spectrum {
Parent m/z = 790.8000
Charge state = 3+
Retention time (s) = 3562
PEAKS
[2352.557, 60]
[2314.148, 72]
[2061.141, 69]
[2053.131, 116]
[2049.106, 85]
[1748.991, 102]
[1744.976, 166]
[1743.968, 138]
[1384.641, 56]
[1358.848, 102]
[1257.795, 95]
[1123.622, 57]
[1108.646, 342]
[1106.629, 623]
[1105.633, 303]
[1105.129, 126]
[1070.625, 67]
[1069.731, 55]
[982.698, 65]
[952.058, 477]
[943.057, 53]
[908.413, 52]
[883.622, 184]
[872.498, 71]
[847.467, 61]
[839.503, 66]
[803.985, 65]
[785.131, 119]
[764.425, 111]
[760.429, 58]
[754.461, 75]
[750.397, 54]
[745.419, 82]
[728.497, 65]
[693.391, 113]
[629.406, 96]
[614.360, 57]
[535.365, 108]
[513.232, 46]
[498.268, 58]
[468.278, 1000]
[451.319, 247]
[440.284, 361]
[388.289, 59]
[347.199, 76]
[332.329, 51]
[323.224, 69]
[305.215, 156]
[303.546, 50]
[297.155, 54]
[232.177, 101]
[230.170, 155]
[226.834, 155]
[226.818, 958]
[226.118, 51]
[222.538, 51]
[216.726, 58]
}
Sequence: (+304.21)-YPQATFTSTSVK(+304.21)K(+304.21)
Confidence: 0.99
Mods: a TMTpro tag on the N-terminus, a TMTpro tag on K12 and a TMTpro tag on K13
Formula: C90[13C]21H179N19[15N]6O30
Precursor error: +0.2 ppm
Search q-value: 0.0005
Measured neutral mass: 2369.378 Da
Order not shown by the fragments: P2-Q3, T5-F6, S8-T9
Peaks accounted for:
internal PQ	226.118
internal PQA	297.155
whole tag	305.215
a1	440.284
y1	451.319
b1	468.278
y4²⁺	535.365
y6²⁺	629.406
b3	693.391
b4	764.425
precursor-NH3³⁺	785.131
y9²⁺	803.985
y10²⁺	839.503
b5-H2O	847.467
y2	883.622
y12-H2O²⁺	943.057
y12²⁺	952.058
y3	982.698
y4	1069.731
y6	1257.795
y7	1358.848

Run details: Enzyme: trypsin. The data come from Orbitrap Fusion Lumos.